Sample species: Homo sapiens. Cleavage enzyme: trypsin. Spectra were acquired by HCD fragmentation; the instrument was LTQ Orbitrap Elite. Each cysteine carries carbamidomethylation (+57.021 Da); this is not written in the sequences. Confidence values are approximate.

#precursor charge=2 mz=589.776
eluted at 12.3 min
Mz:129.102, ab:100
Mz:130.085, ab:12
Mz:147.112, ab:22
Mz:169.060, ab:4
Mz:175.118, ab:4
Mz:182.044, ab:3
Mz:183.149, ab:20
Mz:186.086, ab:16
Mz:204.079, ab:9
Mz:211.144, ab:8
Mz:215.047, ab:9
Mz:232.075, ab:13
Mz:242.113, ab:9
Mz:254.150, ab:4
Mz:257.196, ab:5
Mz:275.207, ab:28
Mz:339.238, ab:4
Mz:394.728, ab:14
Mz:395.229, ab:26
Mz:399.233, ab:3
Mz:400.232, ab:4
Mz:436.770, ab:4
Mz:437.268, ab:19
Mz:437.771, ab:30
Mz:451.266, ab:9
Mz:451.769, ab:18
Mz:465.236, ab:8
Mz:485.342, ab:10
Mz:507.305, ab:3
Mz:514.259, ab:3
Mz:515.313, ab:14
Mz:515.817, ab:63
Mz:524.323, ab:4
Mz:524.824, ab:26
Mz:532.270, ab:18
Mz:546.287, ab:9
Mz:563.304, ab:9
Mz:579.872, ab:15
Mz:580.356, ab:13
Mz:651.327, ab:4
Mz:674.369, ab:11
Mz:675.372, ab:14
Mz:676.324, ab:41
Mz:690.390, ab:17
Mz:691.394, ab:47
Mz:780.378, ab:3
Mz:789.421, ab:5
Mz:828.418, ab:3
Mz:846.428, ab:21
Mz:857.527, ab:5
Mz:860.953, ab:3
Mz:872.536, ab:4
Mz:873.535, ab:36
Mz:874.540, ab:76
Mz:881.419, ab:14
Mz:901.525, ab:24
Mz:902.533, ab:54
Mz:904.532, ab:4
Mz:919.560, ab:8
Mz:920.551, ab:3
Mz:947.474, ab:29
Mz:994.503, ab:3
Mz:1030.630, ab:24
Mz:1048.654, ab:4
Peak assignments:
mz,ion
147.112,y1
532.270,y6
676.324,y8
846.428,y10
947.474,y11
232.075,b2
129.102,y1-H2O
130.085,y1-NH3
514.259,y6-H2O
828.418,y10-H2O
465.236,y11-H2O^2
204.079,a2
Candidate peptides:
  ACTGLSGPGSGSK | 99%
Modified residues: only the fixed ones; Formula: C46H79N15O19S; Monoisotopic mass: 1177.5397 Da; Backbone bonds with an ion: 5 of 12; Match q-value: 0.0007; From protein: Protein capicua homolog (CIC, Q96RK0); Position in protein: 7-19; Taxon: Homo sapiens; Order not shown by the fragments: A1-C2, G4-L5, S6-G7, P8-S12